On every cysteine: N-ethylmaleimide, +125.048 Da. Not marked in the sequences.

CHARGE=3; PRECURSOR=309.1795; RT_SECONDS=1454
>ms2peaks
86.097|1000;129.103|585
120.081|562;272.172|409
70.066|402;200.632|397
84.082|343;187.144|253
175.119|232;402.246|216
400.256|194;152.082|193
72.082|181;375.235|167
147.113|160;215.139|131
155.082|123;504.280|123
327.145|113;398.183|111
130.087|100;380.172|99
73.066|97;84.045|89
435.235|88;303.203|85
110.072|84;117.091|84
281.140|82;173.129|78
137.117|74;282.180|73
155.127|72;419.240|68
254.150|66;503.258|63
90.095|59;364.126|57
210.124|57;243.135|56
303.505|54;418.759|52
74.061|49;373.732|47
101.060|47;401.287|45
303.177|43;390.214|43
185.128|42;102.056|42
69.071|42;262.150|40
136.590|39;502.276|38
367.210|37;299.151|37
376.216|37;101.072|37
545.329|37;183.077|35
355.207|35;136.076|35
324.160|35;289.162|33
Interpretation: [Acetyl]-HFAKPGVK, probable
Calculated monoisotopic mass: 924.5181 Da
Cleavages seen: 6 of 7
Neutral mass: 924.517 Da
Order not shown by the fragments: G6-V7
Identified fragments: 70.066 imm(P); 72.082 imm(V); 74.061 y1++; 84.082 imm(K-NH3); 110.072 imm(H); 120.081 imm(F); 129.103 y1-H2O; 130.087 y1-NH3; 147.113 y1; 152.082 a1; 200.632 y4++; 254.150 internal PGV; 299.151 a2; 303.177 parent-H2O+++; 303.203 y3; 303.505 parent-NH3+++; 327.145 b2; 373.732 y7++; 380.172 b3-H2O; 390.214 b7++; 398.183 b3; 400.256 y4

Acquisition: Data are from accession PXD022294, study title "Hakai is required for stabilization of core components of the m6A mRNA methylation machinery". The material is from Drosophila melanogaster. Conditions of this sample: strain: S2R+; material: cells; silac mix: Hakai knockdown (heavy) vs lacZ control knockdown (light), forward. Cleavage enzyme: trypsin. Spectra from Q Exactive Plus, fragmentation method HCD.